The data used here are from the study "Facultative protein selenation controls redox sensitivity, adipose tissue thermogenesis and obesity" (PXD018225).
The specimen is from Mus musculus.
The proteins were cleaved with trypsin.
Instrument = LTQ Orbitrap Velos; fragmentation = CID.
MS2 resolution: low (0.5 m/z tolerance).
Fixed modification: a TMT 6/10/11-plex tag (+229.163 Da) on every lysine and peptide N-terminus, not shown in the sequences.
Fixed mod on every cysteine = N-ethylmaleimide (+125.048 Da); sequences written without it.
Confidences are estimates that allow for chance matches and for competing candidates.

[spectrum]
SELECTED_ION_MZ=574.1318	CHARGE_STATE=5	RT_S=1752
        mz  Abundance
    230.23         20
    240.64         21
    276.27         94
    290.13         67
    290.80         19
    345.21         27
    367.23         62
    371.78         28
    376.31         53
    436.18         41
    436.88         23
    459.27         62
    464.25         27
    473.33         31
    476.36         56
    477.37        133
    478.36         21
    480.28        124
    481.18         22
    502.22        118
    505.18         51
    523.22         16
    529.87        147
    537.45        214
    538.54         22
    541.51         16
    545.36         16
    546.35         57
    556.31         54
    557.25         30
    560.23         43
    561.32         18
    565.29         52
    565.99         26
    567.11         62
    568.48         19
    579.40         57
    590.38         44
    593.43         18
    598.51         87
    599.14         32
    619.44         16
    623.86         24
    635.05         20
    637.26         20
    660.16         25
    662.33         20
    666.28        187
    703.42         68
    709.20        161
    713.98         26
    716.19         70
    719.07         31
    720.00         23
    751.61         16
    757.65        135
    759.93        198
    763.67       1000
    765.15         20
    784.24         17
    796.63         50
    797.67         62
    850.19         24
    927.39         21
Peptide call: HLVYESDKNKDEMLTK
Confidence in the match: 99%
Calculated monoisotopic mass: 2865.6082 Da; Precursor mass error: +5.0 ppm; Share of listed intensity explained: 54%; Bond coverage: 10 of 15; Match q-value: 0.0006; Protein: Reticulocalbin-1 (Rcn1, Q05186); Residues: 281-296; Observed mass: 2865.623 Da; Order not shown by the fragments: S6-D7, N9-M13
Peak assignments:
- y1, 376.31
- y2, 477.37
- y3, 590.38
- y8++, 719.07
- y11+++, 666.28
- y12+++, 709.20
- y13+++, 763.67
- b1, 367.23
- b2, 480.28
- b2++, 240.64
- b3, 579.40
- b4++, 371.78
- b7++, 537.45
- b13+++, 759.93
- y2 isotope, 478.36
- b2 isotope, 481.18